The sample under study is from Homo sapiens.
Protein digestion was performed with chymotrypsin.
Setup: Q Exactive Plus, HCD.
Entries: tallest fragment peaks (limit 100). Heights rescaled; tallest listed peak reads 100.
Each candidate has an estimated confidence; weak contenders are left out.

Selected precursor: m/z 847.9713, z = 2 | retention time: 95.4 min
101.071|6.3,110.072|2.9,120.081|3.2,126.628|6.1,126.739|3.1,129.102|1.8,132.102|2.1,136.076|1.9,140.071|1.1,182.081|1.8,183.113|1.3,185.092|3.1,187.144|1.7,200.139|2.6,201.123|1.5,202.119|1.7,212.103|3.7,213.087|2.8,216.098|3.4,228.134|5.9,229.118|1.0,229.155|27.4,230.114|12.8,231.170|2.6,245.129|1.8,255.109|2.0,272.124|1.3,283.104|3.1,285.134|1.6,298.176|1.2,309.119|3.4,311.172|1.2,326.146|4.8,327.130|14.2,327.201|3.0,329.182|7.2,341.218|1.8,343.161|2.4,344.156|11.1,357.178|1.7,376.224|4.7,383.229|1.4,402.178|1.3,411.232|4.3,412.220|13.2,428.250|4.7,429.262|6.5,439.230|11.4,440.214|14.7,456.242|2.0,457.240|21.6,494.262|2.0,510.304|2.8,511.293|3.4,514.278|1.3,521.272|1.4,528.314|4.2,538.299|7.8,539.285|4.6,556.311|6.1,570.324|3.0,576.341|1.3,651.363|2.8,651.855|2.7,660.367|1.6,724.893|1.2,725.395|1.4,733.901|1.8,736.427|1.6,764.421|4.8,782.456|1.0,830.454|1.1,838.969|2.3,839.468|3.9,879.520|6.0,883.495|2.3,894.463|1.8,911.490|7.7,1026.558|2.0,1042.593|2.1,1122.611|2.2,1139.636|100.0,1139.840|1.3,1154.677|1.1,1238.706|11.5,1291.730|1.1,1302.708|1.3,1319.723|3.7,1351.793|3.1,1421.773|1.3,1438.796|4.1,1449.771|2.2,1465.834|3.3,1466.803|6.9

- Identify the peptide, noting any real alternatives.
  QTNLVPYPRIHFPL, 99%

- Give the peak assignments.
  - 101.071: a1
- 110.072: imm(H)
- 120.081: imm(F)
- 132.102: y1
- 136.076: imm(Y)
- 200.139: internal NL-CO
- 202.119: a2
- 212.103: b2-H2O
- 213.087: b2-NH3
- 216.098: internal TN
- 228.134: internal NL
- 229.155: y2
- 230.114: b2
- 245.129: internal FP
- 285.134: internal HF
- 311.172: internal TNL-H2O
- 326.146: b3-H2O
- 327.130: b3-NH3
- 327.201: internal NLV
- 329.182: internal TNL
- 344.156: b3
- 376.224: y3
- 428.250: internal TNLV
- 439.230: b4-H2O
- 440.214: b4-NH3
- 457.240: b4
- 514.278: internal PYPR
- 528.314: a5
- 538.299: b5-H2O
- 539.285: b5-NH3
- 556.311: b5
- 570.324: y9++
- 651.363: b11-H2O++
- 651.855: b11-NH3++
- 660.367: b11++
- 724.893: b12-H2O++
- 725.395: b12-H2O++ M+1
- 733.901: b12++
- 764.421: internal PYPRIH
- 838.969: precursor-H2O++
- 839.468: precursor-NH3++
- 879.520: y7
- 1042.593: y8
- 1122.611: y9-NH3
- 1139.636: y9
- 1238.706: y10
- 1291.730: a11
- 1302.708: b11-NH3
- 1319.723: b11
- 1351.793: y11
- 1438.796: a12
- 1449.771: b12-NH3
- 1465.834: y12
- 1466.803: b12

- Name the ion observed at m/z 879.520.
  m/z 879.520 is identified as y7, representing the last 7 residues (PRIHFPL), charge 1+.

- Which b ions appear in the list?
  b2, b3, b4, b5, b11 and b12.

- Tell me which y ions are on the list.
  y1, y2, y3, y7, y8, y9, y10, y11 and y12.

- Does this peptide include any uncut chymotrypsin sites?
  After L4; 1 in total.